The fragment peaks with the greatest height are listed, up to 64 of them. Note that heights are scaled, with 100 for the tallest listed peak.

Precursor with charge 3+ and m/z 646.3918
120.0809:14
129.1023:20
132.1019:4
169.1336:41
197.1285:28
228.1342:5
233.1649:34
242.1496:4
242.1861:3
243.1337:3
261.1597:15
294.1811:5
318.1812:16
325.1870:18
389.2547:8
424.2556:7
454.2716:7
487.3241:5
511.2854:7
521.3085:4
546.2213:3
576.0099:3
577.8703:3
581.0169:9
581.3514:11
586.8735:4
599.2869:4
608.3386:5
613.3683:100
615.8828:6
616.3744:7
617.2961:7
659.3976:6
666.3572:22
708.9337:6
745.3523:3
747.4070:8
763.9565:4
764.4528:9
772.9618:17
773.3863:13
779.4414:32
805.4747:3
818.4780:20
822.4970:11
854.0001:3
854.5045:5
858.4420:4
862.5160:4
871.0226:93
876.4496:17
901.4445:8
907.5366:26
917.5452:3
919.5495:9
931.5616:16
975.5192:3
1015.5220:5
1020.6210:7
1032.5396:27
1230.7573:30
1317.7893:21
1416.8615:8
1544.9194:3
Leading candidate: VPPVQVSPLIKLGRYSAL (99%)
PTMs: none | Molecular formula: C91H153N23O23 | Precursor error: +1.3 ppm | Bond coverage: 12 of 17 | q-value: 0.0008 | Protein match: ATP synthase F(0) complex subunit e, mitochondrial (ATP5ME, P56385) | Residues: 2-19 | Taxon: Homo sapiens | Measured neutral mass: 1936.154 Da
Fragment assignments:
y1 132.1019
a2 169.1336
b2 197.1285
int(VQ) 228.1342
int(IK) 242.1861
b3 294.1811
int(PVQ) 325.1870
int(PVQV) 424.2556
y8²⁺ 454.2716
int(PVQVS) 511.2854
b5 521.3085
y16³⁺ 581.0169
y16³⁺ iso1 581.3514
int(PPVQVS) 608.3386
y17³⁺ 613.3683
y11²⁺ 615.8828
y12²⁺ 659.3976
y6 666.3572
y13²⁺ 708.9337
y14-H2O²⁺ 763.9565
y14-NH3²⁺ 764.4528
y14²⁺ 772.9618
y7 779.4414
y15²⁺ 822.4970
y16-NH3²⁺ 862.5160
y16²⁺ 871.0226
y8 907.5366
b9 917.5452
y17²⁺ 919.5495
y9 1020.6210
y11 1230.7573
y12 1317.7893
y13 1416.8615
y14 1544.9194
Looks chimeric with: FLGVEMEKVQL, 2+, precursor 646.85. Ions: b2 261.1597, b3 318.1812, y4 487.3241, y6 747.4070, y7 876.4496, y8 975.5192, y9 1032.5396

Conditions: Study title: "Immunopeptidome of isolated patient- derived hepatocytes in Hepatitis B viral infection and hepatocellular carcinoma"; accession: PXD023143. The sample was prepared from Homo sapiens. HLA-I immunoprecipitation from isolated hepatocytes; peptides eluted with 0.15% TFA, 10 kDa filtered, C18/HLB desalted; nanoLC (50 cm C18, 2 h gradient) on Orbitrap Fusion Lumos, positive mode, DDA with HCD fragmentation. Recorded for this sample: extract: HLA-I bound peptides (immunoprecipitation). The peptides were not produced by a protease digestion step. How were the spectra acquired? On Orbitrap Fusion Lumos, using HCD.